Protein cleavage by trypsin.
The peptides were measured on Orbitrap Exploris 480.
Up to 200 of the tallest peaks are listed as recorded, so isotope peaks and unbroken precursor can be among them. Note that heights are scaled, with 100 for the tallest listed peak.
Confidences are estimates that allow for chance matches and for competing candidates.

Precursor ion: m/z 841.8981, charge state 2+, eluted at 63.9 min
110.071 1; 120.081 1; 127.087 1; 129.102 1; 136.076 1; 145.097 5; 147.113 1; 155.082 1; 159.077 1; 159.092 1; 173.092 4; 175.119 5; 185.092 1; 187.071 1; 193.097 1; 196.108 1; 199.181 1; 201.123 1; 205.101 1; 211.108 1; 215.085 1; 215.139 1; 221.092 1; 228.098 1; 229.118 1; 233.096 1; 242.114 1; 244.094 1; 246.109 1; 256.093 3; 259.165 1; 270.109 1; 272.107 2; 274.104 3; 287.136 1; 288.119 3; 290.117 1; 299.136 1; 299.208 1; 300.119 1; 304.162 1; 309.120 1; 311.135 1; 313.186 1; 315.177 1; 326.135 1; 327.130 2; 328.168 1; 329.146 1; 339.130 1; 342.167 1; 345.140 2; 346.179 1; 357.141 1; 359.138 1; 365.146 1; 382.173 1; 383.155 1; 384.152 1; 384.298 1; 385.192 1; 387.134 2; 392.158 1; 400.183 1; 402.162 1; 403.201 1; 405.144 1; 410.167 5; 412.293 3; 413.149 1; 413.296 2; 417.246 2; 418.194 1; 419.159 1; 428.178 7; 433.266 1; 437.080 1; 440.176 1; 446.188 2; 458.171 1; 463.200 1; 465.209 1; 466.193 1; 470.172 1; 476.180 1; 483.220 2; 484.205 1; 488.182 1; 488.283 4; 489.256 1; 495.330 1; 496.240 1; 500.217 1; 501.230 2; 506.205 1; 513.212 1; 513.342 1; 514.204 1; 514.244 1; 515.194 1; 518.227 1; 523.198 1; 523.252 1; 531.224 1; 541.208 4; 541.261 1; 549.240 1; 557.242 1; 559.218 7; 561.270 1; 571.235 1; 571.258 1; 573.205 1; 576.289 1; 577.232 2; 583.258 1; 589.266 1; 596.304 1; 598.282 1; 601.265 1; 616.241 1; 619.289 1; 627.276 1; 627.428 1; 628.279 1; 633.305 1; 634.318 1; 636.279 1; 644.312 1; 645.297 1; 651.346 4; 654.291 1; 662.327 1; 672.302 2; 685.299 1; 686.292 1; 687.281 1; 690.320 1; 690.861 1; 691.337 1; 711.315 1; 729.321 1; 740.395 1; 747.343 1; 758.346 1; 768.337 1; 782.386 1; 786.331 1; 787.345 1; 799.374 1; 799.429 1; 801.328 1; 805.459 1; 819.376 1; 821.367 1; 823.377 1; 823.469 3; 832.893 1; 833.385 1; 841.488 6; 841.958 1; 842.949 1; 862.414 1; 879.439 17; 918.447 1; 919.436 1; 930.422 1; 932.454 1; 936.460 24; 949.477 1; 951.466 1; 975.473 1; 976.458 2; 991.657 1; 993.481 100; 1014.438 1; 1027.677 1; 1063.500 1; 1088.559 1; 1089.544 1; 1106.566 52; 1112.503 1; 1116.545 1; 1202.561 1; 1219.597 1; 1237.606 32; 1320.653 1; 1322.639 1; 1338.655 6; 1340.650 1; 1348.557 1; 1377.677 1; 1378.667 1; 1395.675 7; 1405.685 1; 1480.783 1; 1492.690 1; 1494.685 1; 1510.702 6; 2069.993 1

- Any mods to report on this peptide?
  No modifications to list.

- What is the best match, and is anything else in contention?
  TADGTMLGGPMYALER
Confidence: high

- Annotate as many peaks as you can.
  immonium Y (136.076), a2 (145.097), b2-18 (155.082), internal-GT (159.077), b2 (173.092), y1 (175.119), internal-AD (187.071), internal-TM-28 (205.101), internal-TM-18 (215.085), internal-TM (233.096), internal-ADG (244.094), internal-DGT-18 (256.093), b3-18 (270.109), internal-GTM-18 (272.107), internal-DGT (274.104), y2-17 (287.136), b3 (288.119), internal-GTM (290.117), y2 (304.162), b4-18 (327.130), internal-TML-18 (328.168), b4 (345.140), internal-TML (346.179), internal-GTML (403.201), internal-DGTM (405.144), y3 (417.246), a5 (418.194), b5-18 (428.178), b5 (446.188), internal-PMYA (463.200), y4 (488.283), b6-18 (559.218), internal-PMYAL (576.289), b6 (577.232), y5-17 (634.318), y5 (651.346), b7-18 (672.302), b8-18 (729.321), y6 (782.386), precursor-18^2 (832.893), y7-17 (862.414), y7 (879.439), y8-18 (918.447), y8-17 (919.436), y8 (936.460), y9-18 (975.473), y9-17 (976.458), y9 (993.481), b11-18 (1014.438), y10-18 (1088.559), y10-17 (1089.544), y10 (1106.566), y11-18 (1219.597), y11 (1237.606), y12-18 (1320.653), y12 (1338.655), y13-18 (1377.677), y13 (1395.675), y14-18 (1492.690), y14 (1510.702)

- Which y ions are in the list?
  y1, y2, y3, y4, y5, y6, y7, y8, y9, y10, y11, y12, y13 and y14.